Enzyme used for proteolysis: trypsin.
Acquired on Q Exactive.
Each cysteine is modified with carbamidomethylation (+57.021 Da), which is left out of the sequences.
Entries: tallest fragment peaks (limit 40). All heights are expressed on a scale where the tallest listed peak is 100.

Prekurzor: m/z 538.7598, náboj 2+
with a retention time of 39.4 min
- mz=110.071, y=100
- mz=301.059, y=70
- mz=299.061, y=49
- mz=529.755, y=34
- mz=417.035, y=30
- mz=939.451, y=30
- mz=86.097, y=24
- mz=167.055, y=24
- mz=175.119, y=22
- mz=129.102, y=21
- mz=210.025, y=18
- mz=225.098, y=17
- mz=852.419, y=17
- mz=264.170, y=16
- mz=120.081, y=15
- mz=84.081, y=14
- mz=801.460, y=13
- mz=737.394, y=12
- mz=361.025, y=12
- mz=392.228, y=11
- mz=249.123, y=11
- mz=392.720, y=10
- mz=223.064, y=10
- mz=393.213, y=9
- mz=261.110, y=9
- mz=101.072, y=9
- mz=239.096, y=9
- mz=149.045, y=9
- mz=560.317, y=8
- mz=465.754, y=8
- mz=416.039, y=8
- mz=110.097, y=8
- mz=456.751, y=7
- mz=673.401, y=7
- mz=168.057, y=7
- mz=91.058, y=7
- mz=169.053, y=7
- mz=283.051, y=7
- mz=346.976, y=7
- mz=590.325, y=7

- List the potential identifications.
  #1 HSDFTAAATR, probability 99%

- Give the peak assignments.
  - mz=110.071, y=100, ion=Imm-H
- mz=301.059, y=70, ion=n/a
- mz=299.061, y=49, ion=n/a
- mz=529.755, y=34, ion=parent-H2O++
- mz=417.035, y=30, ion=n/a
- mz=939.451, y=30, ion=y9+
- mz=86.097, y=24, ion=n/a
- mz=167.055, y=24, ion=n/a
- mz=175.119, y=22, ion=y1+
- mz=129.102, y=21, ion=n/a
- mz=210.025, y=18, ion=n/a
- mz=225.098, y=17, ion=b2+
- mz=852.419, y=17, ion=y8+
- mz=264.170, y=16, ion=n/a
- mz=120.081, y=15, ion=Imm-F
- mz=84.081, y=14, ion=n/a
- mz=801.460, y=13, ion=n/a
- mz=737.394, y=12, ion=y7+
- mz=361.025, y=12, ion=n/a
- mz=392.228, y=11, ion=n/a
- mz=249.123, y=11, ion=n/a
- mz=392.720, y=10, ion=n/a
- mz=223.064, y=10, ion=n/a
- mz=393.213, y=9, ion=n/a
- mz=261.110, y=9, ion=n/a
- mz=101.072, y=9, ion=n/a
- mz=239.096, y=9, ion=n/a
- mz=149.045, y=9, ion=n/a
- mz=560.317, y=8, ion=n/a
- mz=465.754, y=8, ion=n/a
- mz=416.039, y=8, ion=n/a
- mz=110.097, y=8, ion=n/a
- mz=456.751, y=7, ion=n/a
- mz=673.401, y=7, ion=n/a
- mz=168.057, y=7, ion=n/a
- mz=91.058, y=7, ion=n/a
- mz=169.053, y=7, ion=n/a
- mz=283.051, y=7, ion=n/a
- mz=346.976, y=7, ion=n/a
- mz=590.325, y=7, ion=y6+

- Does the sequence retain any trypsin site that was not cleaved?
  Missed cleavages: none.